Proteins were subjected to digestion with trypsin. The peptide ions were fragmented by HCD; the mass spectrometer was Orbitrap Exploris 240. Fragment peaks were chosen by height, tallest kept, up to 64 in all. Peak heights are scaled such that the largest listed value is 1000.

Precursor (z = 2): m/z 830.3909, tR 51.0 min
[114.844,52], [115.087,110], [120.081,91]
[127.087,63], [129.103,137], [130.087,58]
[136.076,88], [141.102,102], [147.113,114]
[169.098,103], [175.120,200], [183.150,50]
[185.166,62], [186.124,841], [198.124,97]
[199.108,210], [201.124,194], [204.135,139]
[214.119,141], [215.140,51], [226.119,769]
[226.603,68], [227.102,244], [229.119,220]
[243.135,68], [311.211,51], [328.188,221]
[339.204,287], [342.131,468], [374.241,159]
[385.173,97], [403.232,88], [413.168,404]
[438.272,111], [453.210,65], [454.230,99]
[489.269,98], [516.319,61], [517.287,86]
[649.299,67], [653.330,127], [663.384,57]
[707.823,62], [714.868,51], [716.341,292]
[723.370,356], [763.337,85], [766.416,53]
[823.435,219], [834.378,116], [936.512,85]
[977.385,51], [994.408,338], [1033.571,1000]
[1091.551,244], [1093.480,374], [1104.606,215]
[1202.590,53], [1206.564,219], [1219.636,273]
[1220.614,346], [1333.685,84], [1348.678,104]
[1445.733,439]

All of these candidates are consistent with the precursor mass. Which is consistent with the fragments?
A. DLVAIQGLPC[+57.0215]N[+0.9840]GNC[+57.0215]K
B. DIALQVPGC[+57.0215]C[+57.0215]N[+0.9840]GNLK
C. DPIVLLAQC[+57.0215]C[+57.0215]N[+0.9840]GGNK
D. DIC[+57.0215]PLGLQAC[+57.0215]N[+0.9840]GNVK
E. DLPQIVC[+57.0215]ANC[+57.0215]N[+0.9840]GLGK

Best fit: E
Per candidate, the matched b and y ions number 4 for A, 4 for B, 1 for C, 4 for D and 13 for E.

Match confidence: 0.99
Fragment assignments:
y(2)-H2O 186.124
y(10) 1093.480
y(9) 994.408
y(13)++ 716.341
internal LPQ 339.204
b(2) 229.119
y(11) 1206.564
a(2) 201.124
y(4) 374.241
y(2) 204.135
y(1)-H2O 129.103
y(8) 834.378
y(1) 147.113
internal PQIV 438.272
b(4) 454.230
y(5) 489.269
y(7) 763.337
y(6) 649.299
y(13)-NH3++ 707.823
y(1)-NH3 130.087
y(9)-NH3 977.385